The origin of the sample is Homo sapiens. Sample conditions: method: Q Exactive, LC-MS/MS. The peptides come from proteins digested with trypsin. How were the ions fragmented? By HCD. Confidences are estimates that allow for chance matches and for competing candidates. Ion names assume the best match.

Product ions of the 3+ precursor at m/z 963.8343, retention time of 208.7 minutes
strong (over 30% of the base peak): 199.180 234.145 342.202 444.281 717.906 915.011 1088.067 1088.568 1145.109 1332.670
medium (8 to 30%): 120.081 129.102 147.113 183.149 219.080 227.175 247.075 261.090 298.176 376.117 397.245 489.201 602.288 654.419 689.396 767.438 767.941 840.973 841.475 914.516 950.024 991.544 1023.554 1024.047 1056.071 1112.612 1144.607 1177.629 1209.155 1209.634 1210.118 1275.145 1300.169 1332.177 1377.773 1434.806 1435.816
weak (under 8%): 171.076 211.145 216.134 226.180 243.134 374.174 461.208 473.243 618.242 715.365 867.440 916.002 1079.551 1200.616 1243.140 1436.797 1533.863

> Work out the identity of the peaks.
147.113 y1; 234.145 y2; 444.281 y4; 654.419 y6; 1377.773 y13; 689.396 y13^2; 1434.806 y14; 717.906 y14^2; 1533.863 y15; 767.438 y15^2; 840.973 y16^2; 914.516 y17^2; 950.024 y18^2; 1023.554 y19^2; 1088.067 y20^2; 1144.607 y21^2; 1332.177 y24^2; 227.175 b2; 342.202 b3; 473.243 b4; 602.288 b5; 715.365 b6; 129.102 y1-H2O; 216.134 y2-H2O; 991.544 y19-CH4SO^2; 1056.071 y20-CH4SO^2; 1079.551 y20-NH3^2; 1112.612 y21-CH4SO^2; 1200.616 y22-NH3^2; 1300.169 y24-CH4SO^2; 199.180 a2; 183.149 internal PI-CO; 211.145 internal PI; 219.080 internal M[Oxidation]A; 243.134 internal EL; 247.075 internal DM; 261.090 internal ME; 298.176 internal PIS; 374.174 internal MEL; 376.117 internal DME; 461.208 internal LEM[Oxidation]A; 489.201 internal LDME; 120.081 imm(F); 767.941 y15^2+i; 841.475 y16^2+i; 1024.047 y19^2+i; 1088.568 y20^2+i; 1145.109 y21^2+i; 1332.670 y24^2+i; 1435.816 y14+i

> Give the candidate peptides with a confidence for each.
LLDMELEM[Oxidation]AFFVGPGNRLGEPIPISK, probability 0.99

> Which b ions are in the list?
b2, b3, b4, b5 and b6.

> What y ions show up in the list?
y1, y2, y4, y6, y13, y14, y15, y16, y17, y18, y19, y20, y21 and y24.

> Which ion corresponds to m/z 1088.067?
What appears at m/z 1088.067 is y20^2, namely the last 20 residues (EMAFFVGPGNRLGEPIPISK), charge 2+.

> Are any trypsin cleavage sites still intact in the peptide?
No cut occurred after R17, so the count is 1.